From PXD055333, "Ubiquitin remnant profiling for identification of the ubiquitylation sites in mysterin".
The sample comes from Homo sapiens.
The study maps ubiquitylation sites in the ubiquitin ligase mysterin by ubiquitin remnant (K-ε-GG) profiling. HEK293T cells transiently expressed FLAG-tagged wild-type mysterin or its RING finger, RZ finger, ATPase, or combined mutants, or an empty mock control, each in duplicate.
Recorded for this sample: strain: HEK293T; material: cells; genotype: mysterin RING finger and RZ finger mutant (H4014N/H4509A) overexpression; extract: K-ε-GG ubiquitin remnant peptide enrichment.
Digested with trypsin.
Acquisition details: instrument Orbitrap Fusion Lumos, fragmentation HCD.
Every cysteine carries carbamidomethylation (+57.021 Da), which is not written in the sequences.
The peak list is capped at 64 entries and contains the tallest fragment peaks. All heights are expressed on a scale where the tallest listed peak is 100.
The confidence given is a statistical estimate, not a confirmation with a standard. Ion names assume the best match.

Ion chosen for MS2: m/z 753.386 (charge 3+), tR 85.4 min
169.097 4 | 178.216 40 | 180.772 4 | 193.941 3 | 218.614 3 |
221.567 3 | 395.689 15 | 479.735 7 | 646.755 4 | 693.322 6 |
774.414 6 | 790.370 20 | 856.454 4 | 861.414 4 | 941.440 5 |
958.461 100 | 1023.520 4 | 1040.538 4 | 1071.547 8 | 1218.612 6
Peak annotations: 693.322 = y6 | 790.370 = y7 | 395.689 = y7++ | 861.414 = y8 | 958.461 = y9 | 479.735 = y9++ | 1071.547 = y10 | 1218.612 = y11 | 1040.538 = b9 | 941.440 = y9-NH3 | 1023.520 = b9-NH3 | 774.414 = b14-H2O++ | 169.097 = int PA
Hits:
#1 QDAVK(+114.04)DLGVFIPAPMAQGMR - 0.90
Calculated mass: 2257.1347 Da
Explained intensity: 75%
Source protein: Eukaryotic translation initiation factor 4 gamma 2 (EIF4G2, P78344)
Observed mass: 2257.136 Da
Order taken from the database: Q1-V9, M15-R20